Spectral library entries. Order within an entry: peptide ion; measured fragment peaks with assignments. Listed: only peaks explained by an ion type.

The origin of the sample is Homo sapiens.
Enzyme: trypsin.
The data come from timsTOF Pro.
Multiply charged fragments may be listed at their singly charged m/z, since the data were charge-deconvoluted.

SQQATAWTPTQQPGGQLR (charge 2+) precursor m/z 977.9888
415.190, 20 = b_4
516.239, 18 = b_5
569.269, 99 = b_6-18
587.278, 50 = b_6
627.356, 100 = y_6
684.857, 9 = y_12^2
755.428, 10 = y_7
756.337, 22 = b_7-17
773.361, 27 = b_7
856.401, 27 = b_8-18
857.388, 23 = b_8-17
874.409, 39 = b_8
883.479, 21 = y_8
934.465, 10 = y_17^2
1081.583, 80 = y_10
1182.630, 64 = y_11
1368.715, 50 = y_12
1739.880, 22 = y_16
Posterior probability: 0.99

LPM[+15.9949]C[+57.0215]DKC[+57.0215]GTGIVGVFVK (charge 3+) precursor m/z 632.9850
393.245, 4 = y_3
549.337, 11 = y_5
559.801, 4 = y_11-18^2
648.408, 16 = y_6
665.805, 4 = b_12-18^2
703.326, 3 = b_13^2
761.336, 3 = b_6
818.515, 7 = y_8
843.907, 8 = y_15^2
976.585, 5 = y_10
978.380, 4 = b_8
1539.773, 4 = y_14
1783.858, 71 = y_16
1896.943, 100 = p
Posterior probability: 0.99

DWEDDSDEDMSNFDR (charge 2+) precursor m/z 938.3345
274.117, 100 = a_2
284.102, 19 = b_2-18
302.112, 78 = b_2
431.156, 47 = b_3
546.181, 31 = b_4
551.254, 68 = y_4
638.285, 58 = y_5
748.250, 37 = b_6
769.332, 41 = y_6
863.273, 15 = b_7
884.358, 67 = y_7
1013.399, 47 = y_8
1107.342, 49 = b_9
1128.422, 52 = y_9
1215.475, 32 = y_10
1238.388, 15 = b_10
1428.505, 16 = y_12-17
1574.561, 24 = y_13
1875.662, 78 = p
Posterior probability: 0.99